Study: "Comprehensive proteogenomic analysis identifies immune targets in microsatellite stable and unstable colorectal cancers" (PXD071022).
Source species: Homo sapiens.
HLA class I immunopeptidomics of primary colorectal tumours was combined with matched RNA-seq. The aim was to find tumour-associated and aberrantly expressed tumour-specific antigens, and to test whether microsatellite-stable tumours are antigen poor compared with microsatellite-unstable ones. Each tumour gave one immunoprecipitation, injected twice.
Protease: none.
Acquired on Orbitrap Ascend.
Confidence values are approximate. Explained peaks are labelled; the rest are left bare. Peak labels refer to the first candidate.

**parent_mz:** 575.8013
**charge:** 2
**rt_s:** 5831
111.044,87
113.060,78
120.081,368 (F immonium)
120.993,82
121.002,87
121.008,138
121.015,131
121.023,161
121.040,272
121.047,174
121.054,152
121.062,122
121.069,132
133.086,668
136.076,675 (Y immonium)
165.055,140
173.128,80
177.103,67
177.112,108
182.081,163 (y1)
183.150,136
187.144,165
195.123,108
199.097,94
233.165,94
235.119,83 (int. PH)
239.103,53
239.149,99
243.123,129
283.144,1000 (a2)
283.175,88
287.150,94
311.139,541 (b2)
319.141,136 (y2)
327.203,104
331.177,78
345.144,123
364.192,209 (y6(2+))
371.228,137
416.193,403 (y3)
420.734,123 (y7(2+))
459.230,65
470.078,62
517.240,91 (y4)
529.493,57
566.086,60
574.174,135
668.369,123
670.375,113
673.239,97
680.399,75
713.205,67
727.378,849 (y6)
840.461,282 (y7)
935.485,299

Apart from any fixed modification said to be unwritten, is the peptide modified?
No, nothing to report.

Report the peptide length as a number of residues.
It has 9 residues.

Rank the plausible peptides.
YFLPITPHY
Chance of being right: 99%

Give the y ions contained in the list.
y1, y2, y3, y4, y6 and y7.

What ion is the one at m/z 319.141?
The annotation at m/z 319.141 is y2, which stands for the last 2 residues (HY), charge 1+.

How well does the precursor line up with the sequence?
The m/z calculates to 575.8002, so the error is +1.9 ppm.

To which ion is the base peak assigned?
m/z 283.144 = a2; the first 2 residues (YF), charge 1+, minus CO.